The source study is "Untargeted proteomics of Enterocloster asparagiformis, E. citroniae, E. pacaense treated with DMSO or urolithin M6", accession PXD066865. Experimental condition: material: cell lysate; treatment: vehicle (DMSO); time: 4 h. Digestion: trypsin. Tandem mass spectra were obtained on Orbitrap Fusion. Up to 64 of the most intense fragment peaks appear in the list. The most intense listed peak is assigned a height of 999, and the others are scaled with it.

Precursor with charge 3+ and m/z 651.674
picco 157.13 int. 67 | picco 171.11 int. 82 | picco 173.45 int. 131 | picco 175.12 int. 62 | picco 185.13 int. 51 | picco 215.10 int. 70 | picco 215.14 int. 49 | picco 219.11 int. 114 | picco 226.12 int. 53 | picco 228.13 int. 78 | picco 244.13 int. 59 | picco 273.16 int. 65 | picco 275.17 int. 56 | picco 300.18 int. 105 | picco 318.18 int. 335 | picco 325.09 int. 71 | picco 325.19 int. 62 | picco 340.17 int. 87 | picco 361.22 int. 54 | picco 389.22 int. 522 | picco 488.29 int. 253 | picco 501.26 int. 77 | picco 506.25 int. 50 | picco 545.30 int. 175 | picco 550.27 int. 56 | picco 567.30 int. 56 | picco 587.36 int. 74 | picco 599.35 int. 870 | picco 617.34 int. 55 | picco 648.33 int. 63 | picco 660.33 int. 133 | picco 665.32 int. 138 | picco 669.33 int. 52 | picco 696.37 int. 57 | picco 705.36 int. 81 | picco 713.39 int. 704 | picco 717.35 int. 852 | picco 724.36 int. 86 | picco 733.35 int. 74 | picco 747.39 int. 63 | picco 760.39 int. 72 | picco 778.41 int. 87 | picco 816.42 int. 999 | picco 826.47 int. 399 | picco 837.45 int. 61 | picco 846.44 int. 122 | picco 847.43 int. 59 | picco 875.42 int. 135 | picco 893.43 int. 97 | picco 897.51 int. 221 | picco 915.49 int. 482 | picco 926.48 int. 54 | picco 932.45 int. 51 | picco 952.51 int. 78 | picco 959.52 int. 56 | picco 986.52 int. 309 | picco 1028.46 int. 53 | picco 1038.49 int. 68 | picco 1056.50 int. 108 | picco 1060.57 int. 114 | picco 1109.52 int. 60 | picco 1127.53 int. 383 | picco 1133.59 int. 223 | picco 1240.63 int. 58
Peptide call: DKTGVFTGSYAINPLNGAK
Conf.: high
Other contenders: none found
Modified residues: none
Chemical formula: C87H137N23O28
Bonds covered: 10 of 18
From protein: Leucine--tRNA ligase (leuS, A0ABV2FTY5)
Position in protein: 298-316
Explained peaks:
y3+ 275.17
y4+ 389.22
y6+ 599.35
y6++ 300.18
y7+ 713.39
y8+ 826.47
y9+ 897.51
y10+ 1060.57
b2+ 244.13
b5+ 501.26
b6+ 648.33
b9+ 893.43
b10+ 1056.50
b11+ 1127.53
b12+ 1240.63
y7-NH3+ 696.37
y17-H2O++ 846.44
b2-H2O+ 226.12
b9-H2O+ 875.42
b10-H2O+ 1038.49
b11-H2O+ 1109.52
b13-NH3++ 669.33
b14-H2O++ 717.35
int. AI-CO 157.13
int. AI 185.13
int. IN 228.13
int. INP 325.19